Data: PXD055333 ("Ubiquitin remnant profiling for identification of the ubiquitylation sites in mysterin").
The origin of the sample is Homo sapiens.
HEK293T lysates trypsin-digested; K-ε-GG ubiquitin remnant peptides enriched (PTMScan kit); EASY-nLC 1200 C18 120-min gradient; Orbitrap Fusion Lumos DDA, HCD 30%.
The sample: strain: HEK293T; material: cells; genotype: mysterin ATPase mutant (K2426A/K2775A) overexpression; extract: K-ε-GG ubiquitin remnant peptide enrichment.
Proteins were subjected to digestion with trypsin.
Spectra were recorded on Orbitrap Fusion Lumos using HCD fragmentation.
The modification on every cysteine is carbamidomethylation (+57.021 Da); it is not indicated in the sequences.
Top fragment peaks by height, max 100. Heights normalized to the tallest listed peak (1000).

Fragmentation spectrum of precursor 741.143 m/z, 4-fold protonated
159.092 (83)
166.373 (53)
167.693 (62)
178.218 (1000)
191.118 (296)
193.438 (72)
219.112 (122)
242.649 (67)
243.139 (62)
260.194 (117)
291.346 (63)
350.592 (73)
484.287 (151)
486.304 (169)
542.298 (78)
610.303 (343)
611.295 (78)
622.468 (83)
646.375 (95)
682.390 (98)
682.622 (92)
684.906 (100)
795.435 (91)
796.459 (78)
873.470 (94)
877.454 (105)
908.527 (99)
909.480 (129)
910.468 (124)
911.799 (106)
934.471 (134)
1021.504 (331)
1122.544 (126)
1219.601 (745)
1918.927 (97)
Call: FAQDFLIRPIGEK[+114.0429]LPTSGGCSALELK [0.90]
Mods: a diglycine remnant of ubiquitin on K13
Formula: C132H213N35O40S
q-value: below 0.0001
From protein: Arsenite methyltransferase (AS3MT, Q9HBK9)
Organism: Homo sapiens
Order taken from the database: F1-A2, Q3-L14, G19-E24, L25-K26
Peaks accounted for: [(191.118, "a2"), (219.112, "b2"), (260.194, "y2"), (542.298, "IGEK[+114.0429] internal"), (610.303, "y12^2"), (877.454, "y8"), (934.471, "y9"), (1021.504, "y10"), (1122.544, "y11"), (1219.601, "y12")]